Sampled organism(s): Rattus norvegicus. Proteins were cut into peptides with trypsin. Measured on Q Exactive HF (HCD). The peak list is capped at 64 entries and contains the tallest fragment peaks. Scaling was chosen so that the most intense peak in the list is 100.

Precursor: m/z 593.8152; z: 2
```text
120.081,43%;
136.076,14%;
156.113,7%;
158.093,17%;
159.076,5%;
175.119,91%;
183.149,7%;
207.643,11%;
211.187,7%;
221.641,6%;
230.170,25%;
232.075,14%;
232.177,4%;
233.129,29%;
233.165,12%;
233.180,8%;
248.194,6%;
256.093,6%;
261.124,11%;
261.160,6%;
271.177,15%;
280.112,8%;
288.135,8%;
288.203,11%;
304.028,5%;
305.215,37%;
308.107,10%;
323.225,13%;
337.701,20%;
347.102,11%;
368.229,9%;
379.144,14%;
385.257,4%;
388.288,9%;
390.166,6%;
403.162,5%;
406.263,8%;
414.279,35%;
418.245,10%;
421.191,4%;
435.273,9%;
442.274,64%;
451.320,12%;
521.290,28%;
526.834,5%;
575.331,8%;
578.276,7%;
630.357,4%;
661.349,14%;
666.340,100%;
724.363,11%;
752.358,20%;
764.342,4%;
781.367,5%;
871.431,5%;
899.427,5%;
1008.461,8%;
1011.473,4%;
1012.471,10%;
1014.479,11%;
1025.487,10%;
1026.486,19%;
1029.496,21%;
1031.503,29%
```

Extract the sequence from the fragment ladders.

Precursor m/z = 593.8152, charge = 2+, neutral mass = 1185.616 Da.

y-ion ladder, read starting at the C-terminus, from H2O plus a proton (19.018):
y1 175.119: +156.101 = R
y2 288.203: +113.084 = L/I
y3 435.273: +147.070 = F
y5 666.340: +231.067 = a gap, perhaps A + C(+57.02)
y6 781.367: +115.027 = D
The gap from the last y ion to the whole peptide (MH+) is 405.26, which corresponds to T with the terminal +304.21

Starting from a proton (1.007), the b series reads from the N-terminus:
b1 406.263: +405.256 = T with the terminal +304.21
b2 521.290: +115.027 = D
b4 752.358: +231.068 = a gap, perhaps A + C(+57.02)
b5 899.427: +147.069 = F
What is left from the last b ion to MH+ less water: 269.19 = a gap, perhaps L/I + R

The steps fix (+304.21)-TD[gap 231.068]FLR, where a mass stands for residues that they leave open. L is written for L/I.

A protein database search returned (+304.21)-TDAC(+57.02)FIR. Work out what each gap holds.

AC(+57.02) accounts for the 231.068 gap (calc. 231.068).
Calculated mass 1185.614 Da; observed 1185.616 Da.

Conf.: 95%
Explained peaks:
175.119	y1+
288.203	y2+
435.273	y3+
666.340	y5+
781.367	y6+
406.263	b1+
521.290	b2+
752.358	b4+
899.427	b5+
158.093	y1-NH3+
271.177	y2-NH3+
418.245	y3-NH3+
578.276	y4-NH3+
764.342	y6-NH3+
724.363	a4+
871.431	a5+
347.102	int(DAC(+57.02))
379.144	int(AC(+57.02)F)
421.191	int(C(+57.02)FI)
120.081	Imm-F
305.215	cleaved tag